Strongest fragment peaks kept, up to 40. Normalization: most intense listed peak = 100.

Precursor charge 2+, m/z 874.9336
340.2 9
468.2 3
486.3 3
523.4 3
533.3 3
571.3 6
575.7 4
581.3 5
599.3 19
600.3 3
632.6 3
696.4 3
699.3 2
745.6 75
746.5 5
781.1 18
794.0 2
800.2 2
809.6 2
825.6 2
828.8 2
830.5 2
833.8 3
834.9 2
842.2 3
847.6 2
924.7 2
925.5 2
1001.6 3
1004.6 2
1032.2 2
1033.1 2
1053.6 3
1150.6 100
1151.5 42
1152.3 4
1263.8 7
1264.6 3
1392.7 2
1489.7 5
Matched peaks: 533.3 (y_4), 924.7 (y_7 +DLY), 1150.6 (y_9 +PE), 1263.8 (y_10 +I), 632.6 (y_10 2+), 745.6 (y_12 2+ +PE), 781.1 (y_13 2+ +A), 486.3 (b_5), 599.3 (b_6 +I), 825.6 (b_8 +PE), 1489.7 (b_13), 340.2 (b_4-NH3), 468.2 (b_5-H2O), 581.3 (b_6-H2O), 571.3 (a_6), 600.3 (b_6 M+1), 1151.5 (y_9 M+1), 1264.6 (y_10 M+1)
Best match: GMAPEIPEDLYC[Carbamidomethyl]LIK, very high
PTMs: carbamidomethylation on C12
Theoretical neutral mass: 1747.8525 Da
Precursor error: +0.1 ppm
Matched intensity: 85%
Protein's organism: Trypanosoma cruzi
Order not fixed by the main ion series: G1-M2, P4-E5, P7-E8, D9-Y11, C12-L13, I14-K15

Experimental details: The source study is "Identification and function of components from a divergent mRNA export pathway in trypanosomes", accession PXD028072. The sample comes from Trypanosoma cruzi Dm28c. Affinity-purified proteins were run into 4–12% NuPAGE gel, silver-stained, excised and digested in-gel with trypsin; peptides were analysed by nano LC-MS/MS on C18 with an Orbitrap (data-dependent CID). Conditions of this sample: strain: Dm28c; genotype: wild type. Digestion: trypsin. Spectra from LTQ Orbitrap XL ETD. Expect fragment mass errors of up to 0.5 m/z.